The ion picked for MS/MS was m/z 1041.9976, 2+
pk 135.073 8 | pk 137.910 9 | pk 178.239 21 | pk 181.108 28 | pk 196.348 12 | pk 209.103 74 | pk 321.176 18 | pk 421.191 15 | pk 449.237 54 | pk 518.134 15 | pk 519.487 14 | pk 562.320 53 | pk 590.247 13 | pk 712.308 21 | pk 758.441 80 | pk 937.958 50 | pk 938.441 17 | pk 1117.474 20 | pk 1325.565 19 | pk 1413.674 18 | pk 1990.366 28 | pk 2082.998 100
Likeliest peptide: HAPDIHNDDYFPVLGASSK [strong, 90%]
Matched intensity: 69%; Cleavages seen: 5 of 18; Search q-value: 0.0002; From protein: Protein CDV3 homolog (LOC113504094, A0A7E5WMP0); Taxon: Trichoplusia ni; Observed mass: 2081.981 Da; Stretches of unproven order: H1-A2, P3-F11, P12-V13, G15-A16, S17-K19
Fragment annotation:
mz,ion
321.176,y3
449.237,y5
562.320,y6
758.441,y8
937.958,y17++
209.103,b2
1325.565,b11
181.108,a2
2082.998,precursor

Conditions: Organisms in this study: Spodoptera frugiperda and Trichoplusia ni. For digestion, trypsin was used. Peaks come from MaxQuant's processed lists, in which most multiply charged fragments are given as 1+.